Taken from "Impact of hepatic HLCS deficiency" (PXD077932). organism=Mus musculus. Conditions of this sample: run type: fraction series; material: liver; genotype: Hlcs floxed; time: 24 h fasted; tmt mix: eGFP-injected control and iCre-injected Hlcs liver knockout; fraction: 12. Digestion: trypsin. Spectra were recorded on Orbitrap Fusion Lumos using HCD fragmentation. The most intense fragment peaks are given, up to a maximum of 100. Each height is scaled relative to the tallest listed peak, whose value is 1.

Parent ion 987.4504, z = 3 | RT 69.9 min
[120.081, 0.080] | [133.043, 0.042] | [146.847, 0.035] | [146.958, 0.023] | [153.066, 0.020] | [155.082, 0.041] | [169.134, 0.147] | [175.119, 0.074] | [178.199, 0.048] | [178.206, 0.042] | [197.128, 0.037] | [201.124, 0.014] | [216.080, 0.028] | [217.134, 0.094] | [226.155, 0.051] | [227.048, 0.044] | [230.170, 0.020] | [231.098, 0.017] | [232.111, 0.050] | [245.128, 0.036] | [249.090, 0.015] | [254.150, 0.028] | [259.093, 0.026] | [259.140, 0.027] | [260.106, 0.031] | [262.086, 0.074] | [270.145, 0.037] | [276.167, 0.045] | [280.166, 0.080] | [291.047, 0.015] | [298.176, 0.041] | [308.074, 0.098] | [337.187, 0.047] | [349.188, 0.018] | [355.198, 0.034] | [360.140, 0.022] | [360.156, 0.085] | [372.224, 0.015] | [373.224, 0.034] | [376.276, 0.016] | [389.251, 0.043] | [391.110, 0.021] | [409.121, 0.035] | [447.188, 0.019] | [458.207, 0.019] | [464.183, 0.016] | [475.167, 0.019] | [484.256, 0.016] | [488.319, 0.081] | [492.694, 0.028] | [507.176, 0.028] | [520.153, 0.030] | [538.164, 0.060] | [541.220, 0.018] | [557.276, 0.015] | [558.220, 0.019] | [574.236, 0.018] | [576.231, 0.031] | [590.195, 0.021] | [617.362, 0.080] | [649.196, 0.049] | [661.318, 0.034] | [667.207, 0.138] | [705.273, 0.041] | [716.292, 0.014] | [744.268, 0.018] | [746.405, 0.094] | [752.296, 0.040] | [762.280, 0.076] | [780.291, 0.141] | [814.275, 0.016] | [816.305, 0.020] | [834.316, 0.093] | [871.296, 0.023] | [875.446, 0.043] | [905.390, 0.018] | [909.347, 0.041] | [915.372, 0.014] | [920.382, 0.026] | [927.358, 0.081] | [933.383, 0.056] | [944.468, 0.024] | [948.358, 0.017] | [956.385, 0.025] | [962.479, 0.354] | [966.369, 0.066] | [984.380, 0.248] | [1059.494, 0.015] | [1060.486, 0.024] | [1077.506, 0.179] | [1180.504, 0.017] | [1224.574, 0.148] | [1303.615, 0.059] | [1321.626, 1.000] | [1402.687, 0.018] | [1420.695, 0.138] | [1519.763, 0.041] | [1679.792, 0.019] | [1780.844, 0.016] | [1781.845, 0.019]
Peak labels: 175.119 y1; 276.167 y2; 389.251 y3; 488.319 y4; 617.362 y5; 746.405 y6; 875.446 y7; 962.479 y8; 1077.506 y9; 1224.574 y10; 1321.626 y11; 661.318 y11^2+; 1420.695 y12; 1519.763 y13; 1679.792 y14; 1780.844 y15; 308.074 b2; 409.121 b3; 538.164 b4; 667.207 b5; 780.291 b6; 927.358 b7; 984.380 b8; 1180.504 b10; 259.140 y2-17; 372.224 y3-17; 944.468 y8-18; 1059.494 y9-18; 1060.486 y9-17; 1303.615 y11-18; 1402.687 y12-18; 391.110 b3-18; 520.153 b4-18; 649.196 b5-18; 716.292 b6-64; 762.280 b6-18; 909.347 b7-18; 920.382 b8-64; 966.369 b8-18; 133.043 a1; 752.296 a6; 956.385 a8; 155.082 GP internal; 169.134 PV-28 internal; 197.128 PV internal; 201.124 VT internal; 217.134 PF-28 internal; 231.098 TE internal; 232.111 C[Carbamidomethyl]V-28 internal; 245.128 PF internal; 249.090 M[Oxidation]T internal; 254.150 GPV internal; 259.093 EE internal; 260.106 C[Carbamidomethyl]V internal; 262.086 TC[Carbamidomethyl] internal; 280.166 PVT-18 internal; 298.176 PVT internal; 355.198 GPVT internal; 360.140 TEE internal; 360.156 PFD internal; 447.188 PFDS internal; 458.207 PVTC[Carbamidomethyl] internal; 475.167 SEEE internal; 507.176 M[Oxidation]TEE internal; 557.276 PVTC[Carbamidomethyl]V internal; 576.231 PFDSE internal; 705.273 PFDSEE internal; 120.081 immonium F; 1781.845 y15 13C
ID: C[Carbamidomethyl]M[Oxidation]TEEIFGPVTC[Carbamidomethyl]VVPFDSEEEVITR (very strong)
Error: +0.1 ppm | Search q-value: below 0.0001 | Protein: 2-aminomuconic semialdehyde dehydrogenase (Aldh8a1, Q8BH00) | Location: 387-411 | Organism: Mus musculus | Measured neutral mass: 2959.329 Da | Order not fixed by the main ion series: C1-M2, P9-V10